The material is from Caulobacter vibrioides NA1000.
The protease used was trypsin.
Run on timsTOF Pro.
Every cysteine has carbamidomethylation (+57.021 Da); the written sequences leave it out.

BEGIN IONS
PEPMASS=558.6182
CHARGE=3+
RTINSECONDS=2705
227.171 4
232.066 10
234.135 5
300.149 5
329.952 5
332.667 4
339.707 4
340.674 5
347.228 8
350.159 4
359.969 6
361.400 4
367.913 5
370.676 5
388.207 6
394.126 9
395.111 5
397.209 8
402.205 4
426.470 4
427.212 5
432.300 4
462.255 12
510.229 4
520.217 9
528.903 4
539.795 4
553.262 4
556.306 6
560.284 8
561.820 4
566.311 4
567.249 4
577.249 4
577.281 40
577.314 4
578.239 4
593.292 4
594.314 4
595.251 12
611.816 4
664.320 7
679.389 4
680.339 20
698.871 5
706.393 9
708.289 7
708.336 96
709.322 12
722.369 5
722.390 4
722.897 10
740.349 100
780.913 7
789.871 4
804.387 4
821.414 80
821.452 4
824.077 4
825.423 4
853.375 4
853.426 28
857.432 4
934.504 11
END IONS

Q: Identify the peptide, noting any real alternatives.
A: DN(+0.98)GLHGLIIYDDLSK
How sure: 95%
Close rivals: n/a

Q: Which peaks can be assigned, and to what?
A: 347.228 (y(3) +LSK) | 462.255 (y(4) +D) | 577.281 (y(5) +D) | 740.349 (y(6) +Y) | 370.676 (y(6) 2+) | 853.426 (y(7) +I) | 427.212 (y(7) 2+) | 722.390 (y(13) 2+) | 595.251 (b(6)) | 708.336 (b(7) +L) | 821.414 (b(8) +I) | 934.504 (b(9) +I) | 664.320 (b(12) 2+ +YDD) | 520.217 (b(5)-H2O) | 804.387 (b(8)-NH3) | 402.205 (b(8)-H2O 2+) | 567.249 (a(6)) | 680.339 (a(7)) | 394.126 (YDD internal)

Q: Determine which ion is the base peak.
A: The identity of the m/z 740.349 peak is y(6): the last 6 residues (YDDLSK), charge 1+.

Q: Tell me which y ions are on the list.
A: y3, y4, y5, y6, y7 and y13.

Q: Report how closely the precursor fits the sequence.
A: The mass error is +1.2 ppm, as the calculated m/z is 558.6175.

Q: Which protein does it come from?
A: ATP synthase subunit alpha (atpA, B8H5I2), residues 260 to 274.